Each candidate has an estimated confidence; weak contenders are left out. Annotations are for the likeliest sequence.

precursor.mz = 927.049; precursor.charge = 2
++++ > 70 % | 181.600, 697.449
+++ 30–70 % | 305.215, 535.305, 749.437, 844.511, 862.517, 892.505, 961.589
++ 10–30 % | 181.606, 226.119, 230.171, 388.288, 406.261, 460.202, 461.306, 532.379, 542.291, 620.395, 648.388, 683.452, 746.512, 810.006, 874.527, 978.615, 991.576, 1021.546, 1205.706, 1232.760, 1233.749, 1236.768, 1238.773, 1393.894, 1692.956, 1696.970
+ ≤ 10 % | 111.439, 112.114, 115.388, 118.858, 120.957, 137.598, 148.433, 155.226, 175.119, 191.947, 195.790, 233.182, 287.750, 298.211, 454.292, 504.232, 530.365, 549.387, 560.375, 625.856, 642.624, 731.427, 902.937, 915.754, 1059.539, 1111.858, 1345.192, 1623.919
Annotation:
460.202 → y4
892.505 → y5
991.576 → y6
1205.706 → y8
406.261 → b1
535.305 → b2
648.388 → b3
749.437 → b4
862.517 → b5
961.589 → b6
1393.894 → b7
697.449 → b7^2+
810.006 → b9^2+
874.527 → b10^2+
731.427 → b4-H2O
844.511 → b5-H2O
620.395 → a3
226.119 → int. PQ
530.365 → int. K[TMTpro]P
532.379 → int. VK[TMTpro]
746.512 → int. TIVK[TMTpro]
305.215 → intact tag
Possible sequences:
  [TMTpro]-TEITIVK[TMTpro]PQES (prob. 99%)
Mods: a TMTpro tag on the N-terminus and a TMTpro tag on K7
Chemical formula: C70[13C]14H143N15[15N]4O26
Monoisotopic mass: 1852.0803 Da
Intensity explained: 54%
Bonds covered: 9 of 10
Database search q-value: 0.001
Protein match: Septin-9 (Septin9, Q80UG5)
Organism: Mus musculus
Specificity: one end was not made by the enzyme
Order taken from the database: P8-Q9

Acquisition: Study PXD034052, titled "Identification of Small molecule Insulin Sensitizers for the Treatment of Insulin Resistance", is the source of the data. The sample under study is from Mus musculus. Sample conditions: multiplex: pooled TMTpro-16plex channels of mixed experimental conditions. The enzyme used for digestion was trypsin. Spectra were recorded on Orbitrap Eclipse using HCD fragmentation.